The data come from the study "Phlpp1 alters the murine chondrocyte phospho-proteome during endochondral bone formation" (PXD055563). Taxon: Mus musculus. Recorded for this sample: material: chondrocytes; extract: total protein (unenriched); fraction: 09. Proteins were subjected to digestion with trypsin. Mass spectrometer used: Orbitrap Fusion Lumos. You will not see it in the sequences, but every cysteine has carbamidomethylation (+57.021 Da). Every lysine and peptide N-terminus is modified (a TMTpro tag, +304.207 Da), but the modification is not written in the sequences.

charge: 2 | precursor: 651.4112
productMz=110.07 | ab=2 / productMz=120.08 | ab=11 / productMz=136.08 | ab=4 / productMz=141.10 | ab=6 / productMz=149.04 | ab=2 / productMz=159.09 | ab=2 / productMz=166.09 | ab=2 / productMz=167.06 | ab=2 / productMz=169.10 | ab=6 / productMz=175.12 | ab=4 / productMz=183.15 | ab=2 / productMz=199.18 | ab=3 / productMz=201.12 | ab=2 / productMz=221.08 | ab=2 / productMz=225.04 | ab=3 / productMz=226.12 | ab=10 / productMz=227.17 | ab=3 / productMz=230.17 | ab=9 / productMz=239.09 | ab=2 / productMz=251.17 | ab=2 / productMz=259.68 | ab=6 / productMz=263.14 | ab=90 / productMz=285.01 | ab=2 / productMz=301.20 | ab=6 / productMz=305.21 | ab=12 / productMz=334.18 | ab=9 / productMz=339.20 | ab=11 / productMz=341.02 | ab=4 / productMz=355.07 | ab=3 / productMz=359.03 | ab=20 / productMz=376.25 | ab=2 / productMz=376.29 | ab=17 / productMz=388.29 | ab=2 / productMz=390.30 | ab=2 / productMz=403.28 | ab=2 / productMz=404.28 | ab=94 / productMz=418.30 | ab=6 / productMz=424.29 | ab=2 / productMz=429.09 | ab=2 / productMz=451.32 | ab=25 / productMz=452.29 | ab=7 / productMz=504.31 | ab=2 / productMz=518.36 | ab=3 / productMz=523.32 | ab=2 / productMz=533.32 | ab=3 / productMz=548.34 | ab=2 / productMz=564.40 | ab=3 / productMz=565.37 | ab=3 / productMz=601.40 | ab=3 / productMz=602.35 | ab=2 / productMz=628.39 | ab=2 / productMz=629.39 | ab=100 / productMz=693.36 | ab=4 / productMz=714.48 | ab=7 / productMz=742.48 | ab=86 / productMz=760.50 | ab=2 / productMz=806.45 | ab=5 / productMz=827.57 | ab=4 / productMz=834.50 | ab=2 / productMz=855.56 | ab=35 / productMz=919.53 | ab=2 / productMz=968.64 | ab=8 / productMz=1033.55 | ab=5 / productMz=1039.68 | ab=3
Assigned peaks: 166.09 y1 +F | 263.14 y2 +P | 334.18 y3 +A | 404.28 b1 +V | 629.39 b3 +PQ | 742.48 b4 +L | 855.56 b5 +L | 968.64 b6 +I | 1039.68 b7 +A | 376.29 a1 | 601.40 a3 | 714.48 a4 | 827.57 a5 | 141.10 internal AP-CO | 169.10 internal AP | 199.18 internal LL-CO | 226.12 internal PQ | 227.17 internal LL | 339.20 internal PQL | 452.29 internal PQLL | 565.37 internal PQLLI | 120.08 imm(F) | 305.21 cleaved tag
Assignment: VPQLLIAPF, 99%
PTMs: only the fixed ones
Elemental formula: C58[13C]7H105N11[15N]2O14
Calculated mass: 1300.8079 Da
Precursor mass error: -0.1 ppm
Intensity explained: 77%
Backbone bonds with an ion: 7 of 8
Source protein: Prolyl 4-hydroxylase subunit alpha-2 (P4ha2, Q60716)
Precursor neutral mass: 1300.808 Da
Termini: one end was not made by the enzyme
Residues whose order the peaks leave open: P2-Q3